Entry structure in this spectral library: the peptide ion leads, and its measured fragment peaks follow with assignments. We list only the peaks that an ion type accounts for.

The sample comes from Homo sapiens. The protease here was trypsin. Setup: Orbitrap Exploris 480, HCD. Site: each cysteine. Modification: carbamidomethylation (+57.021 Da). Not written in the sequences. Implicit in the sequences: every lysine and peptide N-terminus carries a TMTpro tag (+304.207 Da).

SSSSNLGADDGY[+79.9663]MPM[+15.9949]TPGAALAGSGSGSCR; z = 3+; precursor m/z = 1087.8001
175.119 / 12 = y1
216.041 / 17 = immonium Y(ph)
226.118 / 33 = internal PGA
245.095 / 31 = internal PM[+15.9949]
297.155 / 14 = internal PGAA
346.142 / 42 = internal PM[+15.9949]T
481.277 / 10 = internal PGAALA
566.309 / 13 = b3
623.255 / 15 = y6
624.294 / 11 = y14^2+
665.812 / 13 = y15-18^2+
710.287 / 16 = y7
767.308 / 67 = y8
767.385 / 27 = b5
838.345 / 59 = y9
880.469 / 29 = b6
937.488 / 20 = b7
951.429 / 25 = y10
1008.525 / 13 = b8
1022.467 / 23 = y11
1123.551 / 18 = b9
1150.525 / 22 = y13
1238.580 / 23 = b10
1247.576 / 100 = y14
1295.604 / 11 = b11
1348.623 / 18 = y15
1528.714 / 22 = y17-64
1538.625 / 17 = b12
1592.713 / 11 = y17
ID confidence: good, 90%
Also possible: SSSSNLGADDGY[+79.9663]M[+15.9949]PMTPGAALAGSGSGSCR (speculative, 5%)

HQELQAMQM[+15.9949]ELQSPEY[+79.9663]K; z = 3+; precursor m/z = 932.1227
101.071 / 21 = immonium Q
216.042 / 12 = immonium Y(ph)
259.075 / 25 = internal M[+15.9949]E-18
277.085 / 11 = internal M[+15.9949]E
305.214 / 13 = intact tag
442.230 / 12 = internal ELQA
442.273 / 26 = b1
451.320 / 32 = y1
460.726 / 72 = y4^2+
470.762 / 23 = b5^2+
504.243 / 18 = y5^2+
506.281 / 52 = b6^2+
570.332 / 22 = b2
571.802 / 13 = b7^2+
635.831 / 39 = b8^2+
694.351 / 32 = y2
699.373 / 45 = b3
709.350 / 14 = b9^2+
709.847 / 15 = b9^2+ isotope
773.870 / 32 = b10^2+
805.382 / 16 = y3-18
812.460 / 30 = b4
830.412 / 21 = b11^2+
920.445 / 100 = y4
940.518 / 42 = b5
1007.477 / 49 = y5
1011.556 / 53 = b6
1114.602 / 12 = a7
1118.510 / 21 = y6-17
1142.594 / 45 = b7
1482.733 / 12 = b10-64
ID confidence: firm, 99%

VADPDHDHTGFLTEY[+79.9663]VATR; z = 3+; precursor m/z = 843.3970
110.071 / 53 = immonium H
175.119 / 19 = y1
225.098 / 4 = internal DH-28
239.114 / 6 = internal HT
253.093 / 17 = internal DH
276.167 / 6 = y2
347.204 / 7 = y3
350.146 / 5 = internal PDH
376.288 / 5 = a1
404.283 / 15 = b1
446.272 / 4 = y4
465.173 / 15 = internal DPDH
475.320 / 7 = b2
527.760 / 19 = b7^2+
590.347 / 100 = b3
596.290 / 7 = b8^2+
602.232 / 6 = internal PDHDH
675.324 / 4 = b10^2+
689.302 / 9 = y5
728.835 / 6 = y12-18^2+
729.336 / 8 = y12-18^2+ isotope
737.840 / 4 = y12^2+
738.342 / 6 = y12^2+ isotope
748.858 / 4 = b11^2+
749.360 / 5 = b11^2+ isotope
802.427 / 28 = b5
818.345 / 6 = y6
837.728 / 16 = precursor-17^3+
863.882 / 5 = y14^2+
919.392 / 21 = y7
960.918 / 6 = y16-18^2+
969.923 / 10 = y16^2+
1032.477 / 14 = y8
1054.513 / 12 = b7
1179.546 / 8 = y9
1218.557 / 4 = y10-18
1236.567 / 31 = y10
1319.605 / 5 = y11-18
1320.607 / 5 = y11-18 isotope
1337.615 / 21 = y11
1338.618 / 25 = y11 isotope
1474.673 / 8 = y12
1475.676 / 12 = y12 isotope
ID confidence: firm, 99%

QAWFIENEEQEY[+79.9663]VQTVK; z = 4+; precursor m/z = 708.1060
101.071 / 20 = immonium Q
102.055 / 15 = immonium E
120.081 / 100 = immonium F
159.092 / 45 = immonium W
173.128 / 59 = internal TV-28
201.123 / 24 = internal TV
216.042 / 58 = immonium Y(ph)
216.098 / 10 = internal EN-28
240.098 / 13 = internal EQ-18
243.134 / 11 = internal IE
244.093 / 23 = internal EN
258.108 / 21 = internal EQ
305.214 / 8 = intact tag
373.135 / 11 = internal ENE
381.246 / 17 = y4-18^2+
433.273 / 25 = b1
451.318 / 89 = y1
472.148 / 9 = internal EY[+79.9663]V
501.138 / 8 = internal QEY[+79.9663]
504.310 / 27 = b2
550.389 / 25 = y2
600.206 / 12 = internal QEY[+79.9663]V
651.435 / 30 = y3
690.390 / 68 = b3
761.484 / 10 = y4-18
762.467 / 15 = y4-17
779.496 / 15 = y4
809.464 / 12 = a4
837.459 / 96 = b4
878.563 / 10 = y5
950.544 / 24 = b5
1079.586 / 12 = b6
ID confidence: firm, 99%

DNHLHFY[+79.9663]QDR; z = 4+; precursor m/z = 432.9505
101.071 / 3 = immonium Q
110.071 / 100 = immonium H
112.087 / 3 = immonium R-17
120.081 / 77 = immonium F
158.092 / 5 = y1-17
175.119 / 20 = y1
216.042 / 22 = immonium Y(ph)
223.155 / 9 = internal HL-28
251.150 / 10 = internal HL
252.109 / 3 = internal NH
290.145 / 8 = y2
305.214 / 6 = intact tag
336.175 / 11 = b3^2+
396.141 / 3 = y5-17^2+
399.172 / 4 = y8^3+
401.177 / 10 = y3-17
404.654 / 4 = y5^2+
418.204 / 18 = y3
420.240 / 13 = b1
461.246 / 9 = b5^2+
473.184 / 10 = y6^2+
529.726 / 3 = y7^2+
534.283 / 12 = b2
644.207 / 3 = y4-17
654.317 / 4 = b3-17
661.233 / 19 = y4
671.342 / 10 = b3
767.400 / 4 = b4-17
784.427 / 7 = b4
790.290 / 3 = y5-18
791.275 / 3 = y5-17
808.301 / 20 = y5
945.360 / 8 = y6
ID confidence: firm, 99%